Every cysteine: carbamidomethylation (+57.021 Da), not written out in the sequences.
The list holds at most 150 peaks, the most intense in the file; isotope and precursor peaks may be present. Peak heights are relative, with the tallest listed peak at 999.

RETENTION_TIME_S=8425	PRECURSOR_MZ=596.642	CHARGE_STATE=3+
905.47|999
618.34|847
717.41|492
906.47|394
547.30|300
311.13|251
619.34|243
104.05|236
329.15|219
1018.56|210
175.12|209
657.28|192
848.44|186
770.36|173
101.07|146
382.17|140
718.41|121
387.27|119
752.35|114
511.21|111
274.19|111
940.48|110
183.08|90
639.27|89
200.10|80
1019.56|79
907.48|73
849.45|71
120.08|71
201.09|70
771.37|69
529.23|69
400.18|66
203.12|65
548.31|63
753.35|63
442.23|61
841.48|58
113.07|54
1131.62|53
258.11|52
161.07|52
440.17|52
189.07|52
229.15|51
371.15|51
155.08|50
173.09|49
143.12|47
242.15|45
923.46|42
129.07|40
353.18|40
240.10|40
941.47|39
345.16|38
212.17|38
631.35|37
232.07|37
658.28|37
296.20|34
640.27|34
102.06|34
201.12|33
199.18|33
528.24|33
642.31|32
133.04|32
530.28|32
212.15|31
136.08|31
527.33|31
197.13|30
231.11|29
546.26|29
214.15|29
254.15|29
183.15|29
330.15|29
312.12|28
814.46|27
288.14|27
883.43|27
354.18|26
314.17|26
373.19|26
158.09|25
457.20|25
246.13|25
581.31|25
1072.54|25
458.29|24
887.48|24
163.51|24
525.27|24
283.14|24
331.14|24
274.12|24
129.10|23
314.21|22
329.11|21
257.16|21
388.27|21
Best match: EAQAEQLLGMVACLVR, probability 0.99
Modified residues: only the fixed ones
Monoisotopic mass: 1786.9070 Da
Share of listed intensity explained: 82%
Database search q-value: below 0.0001
Neutral mass: 1786.904 Da
Identified fragments:
* 905.47 = y(8)+
* 618.34 = y(5)+
* 717.41 = y(6)+
* 906.47 = y(8)+ iso1
* 547.30 = y(4)+
* 311.13 = b(3)-H2O+
* 619.34 = y(5)+ iso1
* 104.05 = Imm-M
* 329.15 = b(3)+
* 1018.56 = y(9)+
* 175.12 = y(1)+
* 657.28 = b(6)+
* 848.44 = y(7)+
* 770.36 = b(7)+
* 101.07 = Imm-Q
* 382.17 = b(4)-H2O+
* 718.41 = y(6)+ iso1
* 387.27 = y(3)+
* 752.35 = b(7)-H2O+
* 511.21 = b(5)-H2O+
* 274.19 = y(2)+
* 940.48 = b(9)+
* 183.08 = b(2)-H2O+
* 639.27 = b(6)-H2O+
* 200.10 = AQ internal
* 1019.56 = y(9)+ iso1
* 907.48 = y(8)+ iso2
* 849.45 = y(7)+ iso1
* 201.09 = b(2)+
* 771.37 = b(7)+ iso1
* 529.23 = b(5)+
* 400.18 = b(4)+
* 548.31 = y(4)+ iso1
* 753.35 = b(7)-H2O+ iso1
* 442.23 = AEQL internal
* 1131.62 = y(10)+
* 258.11 = EQ internal
* 161.07 = GM-CO internal
* 189.07 = GM internal
* 173.09 = a(2)+
* 240.10 = EQ-H2O internal
* 941.47 = b(9)+ iso1
* 345.16 = ACL internal
* 232.07 = AC internal
* 640.27 = b(6)-H2O+ iso1
* 102.06 = a(1)+
* 133.04 = Imm-C(cam)
* 530.28 = y(4)-NH3+
* 312.12 = b(3)-NH3+
* 288.14 = GMV internal
* 158.09 = y(1)-NH3+
* 457.20 = QAEQ internal
* 331.14 = VAC internal
* 257.16 = y(2)-NH3+

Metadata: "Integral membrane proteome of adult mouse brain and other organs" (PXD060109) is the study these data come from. Origin (species): Mus musculus. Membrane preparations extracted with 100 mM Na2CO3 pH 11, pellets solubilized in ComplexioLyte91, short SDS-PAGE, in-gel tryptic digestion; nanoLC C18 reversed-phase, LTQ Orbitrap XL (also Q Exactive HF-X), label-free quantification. Experimental condition: genotype: wild type; material: spleen; extract: integral membrane fraction (carbonate-extracted); time: adult. The sample was digested using trypsin.